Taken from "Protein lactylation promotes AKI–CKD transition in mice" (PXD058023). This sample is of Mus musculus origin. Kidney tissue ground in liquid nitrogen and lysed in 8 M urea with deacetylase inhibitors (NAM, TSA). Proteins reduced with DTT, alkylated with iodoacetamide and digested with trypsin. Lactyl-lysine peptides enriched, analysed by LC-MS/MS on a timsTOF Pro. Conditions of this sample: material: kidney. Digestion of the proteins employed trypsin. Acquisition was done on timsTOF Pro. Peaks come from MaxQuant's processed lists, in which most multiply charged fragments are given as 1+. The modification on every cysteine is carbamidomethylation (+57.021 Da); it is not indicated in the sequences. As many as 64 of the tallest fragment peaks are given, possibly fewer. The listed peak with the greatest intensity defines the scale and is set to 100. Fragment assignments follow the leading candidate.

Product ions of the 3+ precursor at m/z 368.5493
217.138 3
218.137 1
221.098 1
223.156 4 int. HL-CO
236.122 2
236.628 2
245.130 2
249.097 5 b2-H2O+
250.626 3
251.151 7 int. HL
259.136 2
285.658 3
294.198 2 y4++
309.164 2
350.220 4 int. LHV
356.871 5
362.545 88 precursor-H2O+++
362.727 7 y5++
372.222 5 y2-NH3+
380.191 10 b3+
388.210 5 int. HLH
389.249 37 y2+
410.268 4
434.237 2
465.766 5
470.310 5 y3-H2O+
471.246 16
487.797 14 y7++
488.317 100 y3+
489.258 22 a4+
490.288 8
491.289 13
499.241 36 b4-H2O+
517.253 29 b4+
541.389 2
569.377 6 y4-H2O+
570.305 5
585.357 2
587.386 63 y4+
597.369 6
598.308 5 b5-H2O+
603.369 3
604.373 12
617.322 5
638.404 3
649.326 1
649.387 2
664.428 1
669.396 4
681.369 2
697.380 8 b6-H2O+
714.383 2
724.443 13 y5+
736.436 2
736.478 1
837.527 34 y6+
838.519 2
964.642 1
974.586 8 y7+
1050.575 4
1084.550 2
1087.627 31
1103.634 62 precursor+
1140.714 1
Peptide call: EHLHVVK(+86.04)R (prob. 90%)
Mods: hydroxyisobutyrylation on K7
Backbone bonds with an ion: 6 of 7
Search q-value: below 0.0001
Species: Mus musculus
Measured neutral mass: 1102.626 Da
Residues whose order the peaks leave open: K7-R8